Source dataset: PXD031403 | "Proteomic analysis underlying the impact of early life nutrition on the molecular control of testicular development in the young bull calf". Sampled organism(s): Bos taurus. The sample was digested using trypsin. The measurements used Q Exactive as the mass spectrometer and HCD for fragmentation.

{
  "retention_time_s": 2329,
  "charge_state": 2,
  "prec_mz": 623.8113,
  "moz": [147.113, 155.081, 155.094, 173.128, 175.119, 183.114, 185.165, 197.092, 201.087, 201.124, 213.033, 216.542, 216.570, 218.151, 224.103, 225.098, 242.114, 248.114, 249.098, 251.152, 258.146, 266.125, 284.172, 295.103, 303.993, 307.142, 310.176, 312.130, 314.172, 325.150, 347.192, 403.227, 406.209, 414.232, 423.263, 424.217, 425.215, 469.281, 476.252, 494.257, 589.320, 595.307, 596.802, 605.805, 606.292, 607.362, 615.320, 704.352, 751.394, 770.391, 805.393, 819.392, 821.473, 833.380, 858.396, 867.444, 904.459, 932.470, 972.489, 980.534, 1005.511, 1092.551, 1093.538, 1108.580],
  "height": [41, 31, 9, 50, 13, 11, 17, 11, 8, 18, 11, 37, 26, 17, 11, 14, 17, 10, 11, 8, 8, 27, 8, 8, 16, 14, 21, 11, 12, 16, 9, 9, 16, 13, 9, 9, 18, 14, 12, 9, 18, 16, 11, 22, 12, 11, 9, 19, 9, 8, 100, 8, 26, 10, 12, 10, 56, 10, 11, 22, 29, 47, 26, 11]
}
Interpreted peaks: 147.113: y(1), 218.151: y(2), 347.192: y(3), 589.320: y(5), 704.352: y(6), 805.393: y(7), 904.459: y(8), 1005.511: y(9), 1092.551: y(10), 595.307: y(11)(2+), 155.081: b(2), 242.114: b(3), 201.124: y(2)-NH3, 494.257: y(9)-H2O(2+), 224.103: b(3)-H2O, 325.150: b(4)-H2O, 424.217: b(5)-H2O, 201.087: int EA
Candidate: GPSTVTDLEEAK
Match confidence: very strong
Calculated mass: 1245.6089 Da
Share of listed intensity explained: 41%
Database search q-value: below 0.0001
Source protein: AP-2 complex subunit alpha-2 (AP2A2, Q0VCK5)
Location: 621-632
Measured neutral mass: 1245.608 Da
Residues whose order the peaks leave open: L8-E9